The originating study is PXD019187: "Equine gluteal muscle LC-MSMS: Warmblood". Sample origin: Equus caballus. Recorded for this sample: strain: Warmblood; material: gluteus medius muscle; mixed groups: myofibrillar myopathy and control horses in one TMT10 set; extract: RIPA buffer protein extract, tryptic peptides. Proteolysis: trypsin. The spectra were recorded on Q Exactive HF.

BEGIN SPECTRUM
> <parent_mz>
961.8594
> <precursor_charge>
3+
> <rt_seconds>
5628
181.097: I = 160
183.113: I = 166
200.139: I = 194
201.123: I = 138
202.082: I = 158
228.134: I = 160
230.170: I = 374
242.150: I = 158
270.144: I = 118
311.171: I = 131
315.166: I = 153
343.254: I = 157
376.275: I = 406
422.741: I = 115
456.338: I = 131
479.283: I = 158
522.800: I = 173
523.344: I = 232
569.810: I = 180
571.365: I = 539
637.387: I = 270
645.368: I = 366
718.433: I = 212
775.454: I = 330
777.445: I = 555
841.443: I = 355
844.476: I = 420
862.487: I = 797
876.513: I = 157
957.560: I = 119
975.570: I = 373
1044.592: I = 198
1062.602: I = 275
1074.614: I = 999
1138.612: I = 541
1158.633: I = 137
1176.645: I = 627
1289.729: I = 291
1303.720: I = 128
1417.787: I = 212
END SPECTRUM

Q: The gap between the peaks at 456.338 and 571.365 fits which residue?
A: The residue mass of aspartate (D) is 115.027, which matches the gap of 115.027.

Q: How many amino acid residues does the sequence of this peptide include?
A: Residues: 22.

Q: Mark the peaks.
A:
376.275	y1
523.344	y2
637.387	y3
841.443	y5
1138.612	y8
569.810	y8++
343.254	b1
456.338	b2
571.365	b3
718.433	b4
775.454	b5
862.487	b6
975.570	b7
1062.602	b8
1176.645	b9
1289.729	b10
1417.787	b11
777.445	y5-CH4SO
876.513	y6-CH4SO
1074.614	y8-CH4SO
1303.720	y10-CH4SO
844.476	b6-H2O
957.560	b7-H2O
1044.592	b8-H2O
1158.633	b9-H2O
183.113	internal SL-H2O
200.139	internal NL-CO
201.123	internal SL
202.082	internal SN
228.134	internal NL
242.150	internal LQ
315.166	internal LSN
230.170	tag ion

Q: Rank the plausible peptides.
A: [TMT6plex]-LLDFGSLSNLQVTQPTVGM[Oxidation]NFK[TMT6plex]
Match probability: 0.99

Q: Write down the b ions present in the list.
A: b1, b2, b3, b4, b5, b6, b7, b8, b9, b10 and b11.

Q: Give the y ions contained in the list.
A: y1, y2, y3, y5 and y8.